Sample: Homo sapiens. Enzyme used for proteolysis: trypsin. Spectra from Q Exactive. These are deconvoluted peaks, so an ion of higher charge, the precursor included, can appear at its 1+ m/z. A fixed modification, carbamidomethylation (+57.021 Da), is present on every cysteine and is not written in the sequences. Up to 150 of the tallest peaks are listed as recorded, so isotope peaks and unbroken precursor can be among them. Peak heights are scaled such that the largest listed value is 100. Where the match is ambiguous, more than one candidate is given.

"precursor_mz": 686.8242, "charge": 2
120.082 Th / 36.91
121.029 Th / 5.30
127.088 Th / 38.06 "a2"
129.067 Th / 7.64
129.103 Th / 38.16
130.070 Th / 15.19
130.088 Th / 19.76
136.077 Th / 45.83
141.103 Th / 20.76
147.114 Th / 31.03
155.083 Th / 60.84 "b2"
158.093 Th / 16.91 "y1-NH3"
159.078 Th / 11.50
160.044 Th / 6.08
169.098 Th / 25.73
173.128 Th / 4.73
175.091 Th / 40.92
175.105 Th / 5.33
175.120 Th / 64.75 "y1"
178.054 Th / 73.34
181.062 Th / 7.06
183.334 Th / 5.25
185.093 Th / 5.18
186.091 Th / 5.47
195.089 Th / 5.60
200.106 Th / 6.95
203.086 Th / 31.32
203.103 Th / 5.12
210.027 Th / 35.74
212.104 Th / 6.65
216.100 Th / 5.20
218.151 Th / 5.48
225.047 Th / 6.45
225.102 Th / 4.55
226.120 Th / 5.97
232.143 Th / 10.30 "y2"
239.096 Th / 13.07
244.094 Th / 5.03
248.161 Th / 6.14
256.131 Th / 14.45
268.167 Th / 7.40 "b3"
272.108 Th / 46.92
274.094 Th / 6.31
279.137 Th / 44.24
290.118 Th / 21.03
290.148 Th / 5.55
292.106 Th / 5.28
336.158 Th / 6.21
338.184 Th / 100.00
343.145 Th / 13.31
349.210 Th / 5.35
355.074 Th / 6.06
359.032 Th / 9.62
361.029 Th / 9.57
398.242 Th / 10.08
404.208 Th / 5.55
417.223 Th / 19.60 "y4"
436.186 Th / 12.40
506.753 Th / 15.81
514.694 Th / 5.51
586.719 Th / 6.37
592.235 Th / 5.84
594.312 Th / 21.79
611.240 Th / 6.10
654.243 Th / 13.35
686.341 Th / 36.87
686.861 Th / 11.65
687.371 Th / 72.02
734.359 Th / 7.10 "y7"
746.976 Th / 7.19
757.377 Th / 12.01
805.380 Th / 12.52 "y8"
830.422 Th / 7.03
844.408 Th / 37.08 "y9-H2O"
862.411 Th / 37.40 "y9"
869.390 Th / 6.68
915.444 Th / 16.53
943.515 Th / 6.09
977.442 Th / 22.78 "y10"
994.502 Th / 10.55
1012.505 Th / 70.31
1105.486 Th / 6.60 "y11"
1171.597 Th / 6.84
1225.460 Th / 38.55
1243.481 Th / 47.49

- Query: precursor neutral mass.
  In daltons, 1371.634, from (m/z − 1.00728) × 2.

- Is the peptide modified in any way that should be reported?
  No, none to report.

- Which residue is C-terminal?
  R (arginine).

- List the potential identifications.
  * GPLQDGATTDANGR (95%)
Probable second peptide in the scan: MASAPASYGSTTTK, charge 2, m/z 686.82; its peaks: y1 147.114, b2 203.086, y2 248.161, b3 290.118, y3 349.210, y6 594.312, y7 757.377, y9 915.444, y10 1012.505